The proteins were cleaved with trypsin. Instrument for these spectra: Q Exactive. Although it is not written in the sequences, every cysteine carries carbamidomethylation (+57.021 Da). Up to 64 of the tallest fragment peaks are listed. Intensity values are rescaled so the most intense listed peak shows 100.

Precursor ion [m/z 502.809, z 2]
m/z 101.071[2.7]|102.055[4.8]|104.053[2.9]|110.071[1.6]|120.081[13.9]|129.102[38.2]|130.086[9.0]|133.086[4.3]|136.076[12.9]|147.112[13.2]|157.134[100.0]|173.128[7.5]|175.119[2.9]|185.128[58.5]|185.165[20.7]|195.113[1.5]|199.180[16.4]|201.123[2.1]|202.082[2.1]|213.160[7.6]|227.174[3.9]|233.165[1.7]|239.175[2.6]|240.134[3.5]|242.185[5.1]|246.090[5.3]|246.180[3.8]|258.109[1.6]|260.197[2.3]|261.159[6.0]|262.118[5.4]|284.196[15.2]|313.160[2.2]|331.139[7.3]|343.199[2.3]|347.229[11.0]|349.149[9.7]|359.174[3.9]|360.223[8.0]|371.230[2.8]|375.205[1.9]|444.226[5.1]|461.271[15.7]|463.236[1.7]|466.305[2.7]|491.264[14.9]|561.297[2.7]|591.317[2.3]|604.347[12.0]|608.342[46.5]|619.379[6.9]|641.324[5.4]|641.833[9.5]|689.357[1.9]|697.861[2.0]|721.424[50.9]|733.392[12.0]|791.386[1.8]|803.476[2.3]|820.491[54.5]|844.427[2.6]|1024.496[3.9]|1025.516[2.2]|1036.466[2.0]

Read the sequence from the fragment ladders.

The precursor ion (m/z 502.809, charge 2+) has a neutral mass of 1003.603 Da.

y series (read from the C-terminus; start 19.018, water plus a proton):
y1 147.112: +128.094 = K
y2 260.197: +113.085 = L/I
y3 347.229: +87.032 = S
y4 461.271: +114.042 = N
y5 608.342: +147.071 = F
y6 721.424: +113.082 = L/I
y7 820.491: +99.067 = V
Step from the final y ion to the whole peptide (MH+): 184.12 = a gap that could be A + L/I

b series | from N-terminus | start H+ (1.007):
b2 185.128: +184.121 = a gap that could be A + L/I
b3 284.196: +99.068 = V

These singly charged ions give only part of the sequence: {184.121}VLFNSLK. L stands for leucine or isoleucine, which have the same mass.

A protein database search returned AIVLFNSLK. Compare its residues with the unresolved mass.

AI accounts for the 184.121 gap (calc. 184.121).
Whole peptide: calculated 1003.607 Da, measured 1003.603.

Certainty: 99%
Fragment ions: 120.081 [Imm-F] | 129.102 [y_1-H2O] | 130.086 [y_1-NH3] | 147.112 [y_1] | 157.134 [a_2] | 173.128 [int. SL-CO] | 185.128 [b_2] | 185.165 [int. IV-CO] | 201.123 [int. SL] | 202.082 [int. NS] | 213.160 [int. IV] | 233.165 [int. LF-CO] | 242.185 [y_2-H2O] | 260.197 [y_2] | 261.159 [int. LF] | 262.118 [int. FN] | 284.196 [b_3] | 331.139 [int. FNS-H2O] | 347.229 [y_3] | 349.149 [int. FNS] | 375.205 [int. LFN] | 461.271 [y_4] | 591.317 [y_5-NH3] | 608.342 [y_5] | 721.424 [y_6] | 820.491 [y_7]
Probably co-isolated: LLKEYQELMNVK (3+), giving 227.174 [b_2] | 246.180 [y_2] | 360.223 [y_3] | 491.264 [y_4] | 604.347 [y_5] | 733.392 [y_6]